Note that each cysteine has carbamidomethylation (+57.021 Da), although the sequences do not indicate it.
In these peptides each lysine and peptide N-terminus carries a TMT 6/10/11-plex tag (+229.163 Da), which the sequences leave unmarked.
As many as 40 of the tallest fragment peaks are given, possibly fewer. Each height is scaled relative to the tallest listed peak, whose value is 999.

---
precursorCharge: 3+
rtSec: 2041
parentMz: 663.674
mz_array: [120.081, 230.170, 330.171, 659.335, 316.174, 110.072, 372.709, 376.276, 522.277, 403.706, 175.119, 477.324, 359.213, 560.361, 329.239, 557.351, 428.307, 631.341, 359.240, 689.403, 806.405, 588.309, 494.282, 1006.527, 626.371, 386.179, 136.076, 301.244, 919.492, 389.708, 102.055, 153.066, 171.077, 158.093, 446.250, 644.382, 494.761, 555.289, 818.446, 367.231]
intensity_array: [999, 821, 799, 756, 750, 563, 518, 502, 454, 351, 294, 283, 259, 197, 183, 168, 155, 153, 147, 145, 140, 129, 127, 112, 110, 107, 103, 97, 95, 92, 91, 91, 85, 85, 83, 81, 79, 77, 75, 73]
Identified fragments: 376.276 (y(1) +K), 477.324 (y(2) +T), 359.213 (b(1) +E), 522.277 (b(2) +Y), 659.335 (b(3) +H), 330.171 (b(3)^2+), 806.405 (b(4) +F), 403.706 (b(4)^2+), 919.492 (b(5) +I), 1006.527 (b(6) +S), 560.361 (y(3)-CH4SO), 689.403 (y(4)-CH4SO), 818.446 (y(5)-CH4SO), 494.761 (b(6)-H2O^2+), 494.282 (a(2)), 631.341 (a(3)), 102.055 (imm E), 110.072 (imm H), 120.081 (imm F), 136.076 (imm Y), 230.170 (cleaved tag)
Interpretation: EYHFISTEEM(+15.99)TK, 99%
Mods: oxidation on M10; Elemental formula: C83[13C]8H139N17[15N]2O28S; Monoisotopic mass: 1987.9967 Da; Matched intensity: 68%; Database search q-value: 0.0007; Protein: 55 kDa erythrocyte membrane protein (Mpp1, P70290); Protein positions: 330-341; Protein's organism: Mus musculus

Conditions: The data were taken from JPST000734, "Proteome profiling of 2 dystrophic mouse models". Species sampled: Mus musculus. Experimental condition: strain: C57BL/6 background; material: tibialis anterior muscle; health: mixed: healthy and Duchenne muscular dystrophy models; time: 16 weeks of age; multiplexed genotypes: wild type, mdx, mdx52 (3 mice each); fraction: IEF fraction 62. Protease for the digest: trypsin. Spectra from Q Exactive, fragmentation method HCD.